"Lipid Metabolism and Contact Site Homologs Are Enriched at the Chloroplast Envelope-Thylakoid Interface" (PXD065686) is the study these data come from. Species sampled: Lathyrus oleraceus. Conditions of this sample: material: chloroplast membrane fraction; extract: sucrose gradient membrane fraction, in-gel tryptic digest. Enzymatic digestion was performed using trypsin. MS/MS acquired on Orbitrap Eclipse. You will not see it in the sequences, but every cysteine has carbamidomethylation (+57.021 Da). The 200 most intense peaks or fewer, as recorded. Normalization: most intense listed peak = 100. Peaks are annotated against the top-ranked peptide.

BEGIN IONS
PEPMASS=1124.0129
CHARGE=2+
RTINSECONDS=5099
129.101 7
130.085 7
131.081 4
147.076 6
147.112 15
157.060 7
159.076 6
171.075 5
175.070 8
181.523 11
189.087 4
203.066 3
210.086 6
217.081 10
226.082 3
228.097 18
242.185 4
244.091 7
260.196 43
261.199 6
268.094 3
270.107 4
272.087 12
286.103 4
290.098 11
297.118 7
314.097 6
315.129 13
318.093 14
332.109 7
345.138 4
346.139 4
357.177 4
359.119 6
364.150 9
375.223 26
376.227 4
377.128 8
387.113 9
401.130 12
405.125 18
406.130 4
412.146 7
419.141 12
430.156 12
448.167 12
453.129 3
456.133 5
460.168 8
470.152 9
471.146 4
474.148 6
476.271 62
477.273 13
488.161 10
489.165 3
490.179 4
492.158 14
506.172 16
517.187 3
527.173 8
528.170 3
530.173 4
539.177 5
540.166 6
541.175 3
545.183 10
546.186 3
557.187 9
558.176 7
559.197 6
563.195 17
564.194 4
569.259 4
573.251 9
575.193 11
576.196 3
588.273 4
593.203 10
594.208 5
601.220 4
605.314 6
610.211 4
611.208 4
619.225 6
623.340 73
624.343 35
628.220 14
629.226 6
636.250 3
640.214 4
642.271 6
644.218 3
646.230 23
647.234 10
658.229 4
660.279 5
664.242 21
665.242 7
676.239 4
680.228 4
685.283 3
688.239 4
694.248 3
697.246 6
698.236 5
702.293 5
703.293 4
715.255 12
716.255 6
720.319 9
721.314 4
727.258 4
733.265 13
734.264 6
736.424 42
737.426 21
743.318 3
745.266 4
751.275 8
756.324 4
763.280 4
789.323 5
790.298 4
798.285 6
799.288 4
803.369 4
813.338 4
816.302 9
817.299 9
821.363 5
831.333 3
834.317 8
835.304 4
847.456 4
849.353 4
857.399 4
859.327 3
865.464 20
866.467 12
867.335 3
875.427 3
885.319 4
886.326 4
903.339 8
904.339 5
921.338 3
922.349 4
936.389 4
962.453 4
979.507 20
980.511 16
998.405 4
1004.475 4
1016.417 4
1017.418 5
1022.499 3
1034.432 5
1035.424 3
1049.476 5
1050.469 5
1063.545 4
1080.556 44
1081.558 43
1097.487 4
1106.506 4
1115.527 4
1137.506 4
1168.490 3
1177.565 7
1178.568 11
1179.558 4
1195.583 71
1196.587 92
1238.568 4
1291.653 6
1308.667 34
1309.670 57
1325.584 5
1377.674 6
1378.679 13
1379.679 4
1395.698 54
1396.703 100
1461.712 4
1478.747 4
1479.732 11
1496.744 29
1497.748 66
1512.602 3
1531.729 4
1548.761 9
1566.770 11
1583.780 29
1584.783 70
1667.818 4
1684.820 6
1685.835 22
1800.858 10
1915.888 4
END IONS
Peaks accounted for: y1 147.112; y2 260.196; y3 375.223; y4 476.271; y5 623.340; y6 736.424; y7 865.464; y8 979.507; y9 1080.556; y10 1195.583; y11 1308.667; y12 1395.698; y13 1496.744; y14 1583.780; y15 1684.820; b2 159.076; b5 448.167; b6 563.195; b7 664.242; b8 751.275; y1-H2O 129.101; y1-NH3 130.085; y2-H2O 242.185; y7-H2O 847.456; y10-H2O 1177.565; y12-NH3 1378.679; y13-H2O 1478.747; y13-NH3 1479.732; b3-H2O 228.097; b4-H2O 315.129; b5-H2O 430.156; b6-H2O 545.183; b7-H2O 646.230; b8-H2O 733.265; b9-H2O 834.317; b10-H2O 921.338; b11-H2O 1034.432; a2 131.081; a7 636.250; SS-CO internal 147.076; SS-H2O internal 157.060; TS-H2O internal 171.075; SS internal 175.070; TS internal 189.087; SD internal 203.066; DT internal 217.081; NE-H2O internal 226.082; NE internal 244.091; SSD-H2O internal 272.087; SSD internal 290.098; DDT-H2O internal 314.097; SDD internal 318.093; DDT internal 332.109; TNE internal 345.138; FTD-H2O internal 346.139; NEL internal 357.177; FTD internal 364.150; SSSD internal 377.128; SSDD internal 405.125; SDDT internal 419.141; DTNE internal 460.168; y2 isotope 261.199; y3 isotope 376.227; SSDD internal isotope 406.130; y4 isotope 477.273; b6-H2O isotope 546.186; b6 isotope 564.194; y5 isotope 624.343; b7-H2O isotope 647.234; b7 isotope 665.242; b8-H2O isotope 734.264; y6 isotope 737.426; y7 isotope 866.467; y8 isotope 980.511; y9 isotope 1081.558; y10-H2O isotope 1178.568; y10 isotope 1196.587; y12-NH3 isotope 1379.679
Possible peptides: {"ASSSDDTSTSLDTNELFTDLK": "99%"}
Mods: none
Mass error: +1.7 ppm
Matched intensity: 57%
Cleavages seen: 17 of 20
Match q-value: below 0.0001
From protein: Cyanobacterial aminoacyl-tRNA synthetase CAAD domain-containing protein (KIW84_030197, A0A9D4XMP0)
Protein's organism: Pisum sativum
Order not shown by the fragments: A1-S2, S3-D5